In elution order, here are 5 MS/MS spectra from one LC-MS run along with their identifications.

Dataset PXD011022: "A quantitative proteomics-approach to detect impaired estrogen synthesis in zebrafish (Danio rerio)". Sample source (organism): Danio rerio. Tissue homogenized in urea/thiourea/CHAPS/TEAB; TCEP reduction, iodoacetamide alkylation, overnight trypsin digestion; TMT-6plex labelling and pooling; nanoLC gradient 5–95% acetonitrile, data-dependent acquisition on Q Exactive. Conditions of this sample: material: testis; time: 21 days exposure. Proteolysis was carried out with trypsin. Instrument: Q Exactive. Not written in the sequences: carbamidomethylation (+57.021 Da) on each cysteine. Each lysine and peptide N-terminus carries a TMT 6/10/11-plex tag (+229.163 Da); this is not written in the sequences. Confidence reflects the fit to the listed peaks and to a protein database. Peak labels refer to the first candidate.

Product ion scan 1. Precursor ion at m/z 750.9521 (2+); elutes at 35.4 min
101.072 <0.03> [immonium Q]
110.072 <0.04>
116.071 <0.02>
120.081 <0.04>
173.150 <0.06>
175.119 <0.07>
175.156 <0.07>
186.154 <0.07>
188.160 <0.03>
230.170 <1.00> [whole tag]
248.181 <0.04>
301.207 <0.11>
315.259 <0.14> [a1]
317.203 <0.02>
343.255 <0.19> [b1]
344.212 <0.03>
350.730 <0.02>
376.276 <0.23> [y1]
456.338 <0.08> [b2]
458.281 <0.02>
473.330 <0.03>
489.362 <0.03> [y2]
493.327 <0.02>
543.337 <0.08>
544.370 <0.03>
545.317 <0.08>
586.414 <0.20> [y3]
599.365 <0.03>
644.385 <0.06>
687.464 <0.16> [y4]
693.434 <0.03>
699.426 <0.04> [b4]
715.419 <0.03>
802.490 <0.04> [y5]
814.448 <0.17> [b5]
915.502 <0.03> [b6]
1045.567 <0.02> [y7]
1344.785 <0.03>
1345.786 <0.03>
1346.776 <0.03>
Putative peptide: ILQDDTPIK
Est. probability: 99%
Lower-ranked matches: none found
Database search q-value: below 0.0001

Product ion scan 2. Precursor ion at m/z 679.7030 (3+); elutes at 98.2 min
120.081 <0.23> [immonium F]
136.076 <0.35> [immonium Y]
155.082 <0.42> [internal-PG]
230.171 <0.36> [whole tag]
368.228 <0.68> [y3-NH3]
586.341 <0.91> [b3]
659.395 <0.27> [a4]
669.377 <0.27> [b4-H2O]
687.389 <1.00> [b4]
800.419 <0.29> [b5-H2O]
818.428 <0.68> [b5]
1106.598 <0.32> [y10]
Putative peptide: NLETMIPGYTGFVPLR
Est. probability: 90%
Lower-ranked matches: none found
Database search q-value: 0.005

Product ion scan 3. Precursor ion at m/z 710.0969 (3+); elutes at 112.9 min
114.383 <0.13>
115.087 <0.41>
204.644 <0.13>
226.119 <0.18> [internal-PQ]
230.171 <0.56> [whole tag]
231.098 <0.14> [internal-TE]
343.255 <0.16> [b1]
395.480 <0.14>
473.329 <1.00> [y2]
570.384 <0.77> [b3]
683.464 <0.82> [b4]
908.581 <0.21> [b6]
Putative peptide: ILNIPQILTEQYPK
Est. probability: 90%
Lower-ranked matches: none found
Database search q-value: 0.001

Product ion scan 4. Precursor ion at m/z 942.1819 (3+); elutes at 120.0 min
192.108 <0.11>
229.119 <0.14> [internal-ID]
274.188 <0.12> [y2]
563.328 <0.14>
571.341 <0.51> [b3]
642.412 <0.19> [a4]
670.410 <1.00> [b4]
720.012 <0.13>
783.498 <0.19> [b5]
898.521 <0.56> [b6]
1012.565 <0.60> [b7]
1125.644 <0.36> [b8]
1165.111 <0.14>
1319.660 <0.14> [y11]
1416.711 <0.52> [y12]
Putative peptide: INNVIDNLIVAPGNFEVQIEEVR
Est. probability: 90%
Lower-ranked matches: none found
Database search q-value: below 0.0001

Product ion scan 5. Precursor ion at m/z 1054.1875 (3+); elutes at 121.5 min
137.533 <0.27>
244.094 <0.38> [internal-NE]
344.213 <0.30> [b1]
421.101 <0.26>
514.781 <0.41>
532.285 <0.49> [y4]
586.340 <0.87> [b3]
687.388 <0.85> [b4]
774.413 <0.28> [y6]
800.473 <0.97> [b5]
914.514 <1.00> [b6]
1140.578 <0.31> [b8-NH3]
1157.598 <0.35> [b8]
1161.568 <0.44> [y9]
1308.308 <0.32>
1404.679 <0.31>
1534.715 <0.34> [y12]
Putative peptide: NIETINNEIDQLMNQMQQIETQQR
Est. probability: 90%
Lower-ranked matches: none found
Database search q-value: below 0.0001